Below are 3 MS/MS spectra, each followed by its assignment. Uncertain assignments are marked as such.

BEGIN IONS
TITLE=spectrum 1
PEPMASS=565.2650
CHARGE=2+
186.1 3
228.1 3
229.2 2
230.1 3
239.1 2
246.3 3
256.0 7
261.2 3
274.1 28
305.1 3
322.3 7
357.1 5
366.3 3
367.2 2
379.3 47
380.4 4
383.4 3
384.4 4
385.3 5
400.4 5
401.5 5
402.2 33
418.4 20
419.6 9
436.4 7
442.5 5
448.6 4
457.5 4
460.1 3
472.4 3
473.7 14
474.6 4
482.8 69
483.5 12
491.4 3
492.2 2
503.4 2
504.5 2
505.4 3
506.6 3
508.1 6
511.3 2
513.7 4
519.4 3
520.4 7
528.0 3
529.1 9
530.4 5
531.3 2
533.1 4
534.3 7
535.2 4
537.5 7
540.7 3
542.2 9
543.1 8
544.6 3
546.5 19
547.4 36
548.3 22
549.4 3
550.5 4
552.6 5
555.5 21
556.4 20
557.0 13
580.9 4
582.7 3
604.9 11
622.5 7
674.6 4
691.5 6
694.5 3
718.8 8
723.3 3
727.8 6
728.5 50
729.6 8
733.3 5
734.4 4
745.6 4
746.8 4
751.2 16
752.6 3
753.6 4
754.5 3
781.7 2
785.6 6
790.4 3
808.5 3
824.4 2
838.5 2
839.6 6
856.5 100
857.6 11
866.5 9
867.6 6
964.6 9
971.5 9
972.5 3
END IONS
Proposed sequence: [+57.0215]-TDQYWGRF
Chance of being right: 75%
Also possible: another sequence or form, 25%
Annotated peaks:
| m/z | ion |
|---|---|
| 274.1 | b2+ |
| 322.3 | y2+ |
| 379.3 | y3+ |
| 380.4 | y3+ isotope |
| 385.3 | b3-NH3+ |
| 402.2 | b3+ |
| 482.8 | b7++ |
| 547.4 | b4-H2O+ or y4-H2O+ |
| 728.5 | y5+ |
| 729.6 | y5+ isotope |
| 790.4 | b6-H2O+ |
| 808.5 | b6+ |
| 856.5 | y6+ |
| 857.6 | y6+ isotope |
| 964.6 | b7+ |
| 971.5 | y7+ |
| 972.5 | y7+ isotope |

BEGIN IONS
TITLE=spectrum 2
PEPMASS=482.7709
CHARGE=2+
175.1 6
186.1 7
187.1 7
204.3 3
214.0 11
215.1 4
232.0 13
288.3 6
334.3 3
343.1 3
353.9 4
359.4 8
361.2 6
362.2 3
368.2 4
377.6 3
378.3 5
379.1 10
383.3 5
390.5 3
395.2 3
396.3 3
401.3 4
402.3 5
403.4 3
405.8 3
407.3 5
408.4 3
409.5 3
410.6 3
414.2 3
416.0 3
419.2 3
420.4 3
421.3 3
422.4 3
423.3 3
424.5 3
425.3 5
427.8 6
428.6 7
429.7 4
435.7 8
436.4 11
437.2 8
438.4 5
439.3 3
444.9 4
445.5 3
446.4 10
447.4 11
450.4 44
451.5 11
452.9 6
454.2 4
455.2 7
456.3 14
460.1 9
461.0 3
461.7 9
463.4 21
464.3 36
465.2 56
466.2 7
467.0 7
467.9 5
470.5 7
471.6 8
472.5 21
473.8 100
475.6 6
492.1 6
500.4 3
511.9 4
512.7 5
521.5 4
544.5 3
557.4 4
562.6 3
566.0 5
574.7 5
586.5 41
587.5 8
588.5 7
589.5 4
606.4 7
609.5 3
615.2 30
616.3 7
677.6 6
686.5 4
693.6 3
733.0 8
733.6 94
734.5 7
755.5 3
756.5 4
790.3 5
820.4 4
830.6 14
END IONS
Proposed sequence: [+57.0215]-SSFINALR
Chance of being right: 70%
Also possible: another sequence or form, 30%
Annotated peaks:
| m/z | ion |
|---|---|
| 175.1 | y1+ |
| 214.0 | b2-H2O+ |
| 232.0 | b2+ |
| 288.3 | y2+ |
| 359.4 | y3+ |
| 361.2 | b3-H2O+ |
| 379.1 | b3+ |
| 456.3 | y4-NH3+ |
| 473.8 | parent-H2O++ |
| 586.5 | y5+ |
| 587.5 | y5+ isotope |
| 606.4 | b5+ |
| 733.6 | y6+ |
| 734.5 | y6+ isotope |

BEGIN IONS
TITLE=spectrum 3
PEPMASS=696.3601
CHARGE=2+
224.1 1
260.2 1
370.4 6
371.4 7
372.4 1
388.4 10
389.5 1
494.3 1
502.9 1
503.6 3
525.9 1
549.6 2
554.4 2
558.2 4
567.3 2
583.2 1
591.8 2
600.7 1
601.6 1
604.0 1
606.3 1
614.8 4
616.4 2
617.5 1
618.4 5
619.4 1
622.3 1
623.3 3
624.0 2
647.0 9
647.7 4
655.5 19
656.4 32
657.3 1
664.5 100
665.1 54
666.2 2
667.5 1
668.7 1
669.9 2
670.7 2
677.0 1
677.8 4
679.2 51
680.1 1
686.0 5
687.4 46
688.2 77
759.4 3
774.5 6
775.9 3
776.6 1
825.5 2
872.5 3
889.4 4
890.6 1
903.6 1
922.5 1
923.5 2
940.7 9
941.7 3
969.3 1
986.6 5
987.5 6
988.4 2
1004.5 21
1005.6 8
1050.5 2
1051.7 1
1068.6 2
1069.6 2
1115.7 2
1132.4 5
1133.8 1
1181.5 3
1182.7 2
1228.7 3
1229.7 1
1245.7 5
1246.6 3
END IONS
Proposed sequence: [+57.0215]-QRM[+15.9949]ESALDQLK
Chance of being right: 75%
Also possible: another sequence or form, 25%
Annotated peaks:
| m/z | ion |
|---|---|
| 370.4 | y3-H2O+ |
| 371.4 | y3-NH3+ |
| 372.4 | y3-NH3+ isotope |
| 388.4 | y3+ |
| 389.5 | y3+ isotope |
| 503.6 | y4+ |
| 616.4 | y5+ |
| 618.4 | b4+ |
| 619.4 | b4+ isotope |
| 688.2 | parent-NH3++ |
| 759.4 | b6-NH3+ |
| 774.5 | y7+ |
| 872.5 | b7-NH3+ |
| 889.4 | b7+ |
| 890.6 | b7+ isotope |
| 986.6 | b8-H2O+ |
| 987.5 | b8-NH3+ |
| 988.4 | b8-NH3+ isotope |
| 1004.5 | b8+ |
| 1005.6 | b8+ isotope |
| 1050.5 | y9+ |
| 1051.7 | y9+ isotope |
| 1132.4 | b9+ |
| 1228.7 | b10-NH3+ |
| 1229.7 | b10-NH3+ isotope |
| 1245.7 | b10+ |
| 1246.6 | b10+ isotope |

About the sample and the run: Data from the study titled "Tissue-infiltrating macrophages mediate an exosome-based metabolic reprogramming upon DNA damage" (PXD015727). The sample was sourced from Mus musculus. The enzyme used for digestion was trypsin. Note that the instrument was LTQ Orbitrap. Fragment m/z values are accurate only to about 0.5.